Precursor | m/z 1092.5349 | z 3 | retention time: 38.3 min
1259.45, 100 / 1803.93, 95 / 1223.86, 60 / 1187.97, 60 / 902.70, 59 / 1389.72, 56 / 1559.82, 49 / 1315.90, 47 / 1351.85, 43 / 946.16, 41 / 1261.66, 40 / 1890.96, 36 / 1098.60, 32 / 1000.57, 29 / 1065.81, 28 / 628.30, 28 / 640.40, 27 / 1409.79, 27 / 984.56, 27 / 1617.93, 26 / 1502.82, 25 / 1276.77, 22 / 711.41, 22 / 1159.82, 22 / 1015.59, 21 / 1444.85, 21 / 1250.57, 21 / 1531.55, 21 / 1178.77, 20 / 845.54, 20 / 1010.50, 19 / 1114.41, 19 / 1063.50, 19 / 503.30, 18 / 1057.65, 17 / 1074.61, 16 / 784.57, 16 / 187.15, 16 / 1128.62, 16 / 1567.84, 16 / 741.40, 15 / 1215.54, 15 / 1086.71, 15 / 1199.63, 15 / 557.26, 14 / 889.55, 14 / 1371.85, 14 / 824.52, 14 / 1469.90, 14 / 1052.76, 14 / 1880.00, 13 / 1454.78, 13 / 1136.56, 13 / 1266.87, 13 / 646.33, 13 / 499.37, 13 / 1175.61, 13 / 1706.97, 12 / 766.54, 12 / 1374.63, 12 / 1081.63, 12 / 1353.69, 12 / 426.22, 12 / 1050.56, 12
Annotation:
| m/z | ion |
|---|---|
| 503.30 | y4 |
| 640.40 | y5 +H |
| 711.41 | y6 +A |
| 824.52 | y7 +L |
| 984.56 | y8 +C[+57.0215] |
| 1098.60 | y9 +N |
| 1261.66 | y10 +Y |
| 1389.72 | y11 +Q |
| 1502.82 | y12 +L |
| 1559.82 | y13 +G |
| 1706.97 | y14 +F |
| 1803.93 | y15 +P |
| 902.70 | y15^2 |
| 1890.96 | y16 +S |
| 946.16 | y16^2 |
| 1010.50 | y17^2 +E |
| 1074.61 | y18^2 +Q |
| 1159.82 | y20^2 +GL |
| 1187.97 | y21^2 +G |
| 1223.86 | y22^2 +A |
| 1259.45 | y23^2 +A |
| 1315.90 | y24^2 +I |
| 1531.55 | y29^2 |
| 646.33 | b7 |
| 1015.59 | b12 |
| 1128.62 | b13 +L |
| 426.22 | b5-18 |
| 557.26 | b6-18 |
| 628.30 | b7-18 |
| 741.40 | b8-18 |
| 1454.78 | b16-18 |
| 187.15 | a2 |
| 1086.71 | parent-18^3 |
Candidate sequences: {"TLGDGMAIAAGGLQESPFGLQYNC[+57.0215]LAHNTIR": "high"}
Chemical formula: C141H223N41O45S2; Error: -1.1 ppm; Share of listed intensity explained: 66%; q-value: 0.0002

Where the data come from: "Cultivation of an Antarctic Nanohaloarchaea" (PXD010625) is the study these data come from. Proteins were proteolysed with trypsin. Run on Orbitrap Fusion Lumos. Fragment masses are of low resolution, good to about 0.5 m/z.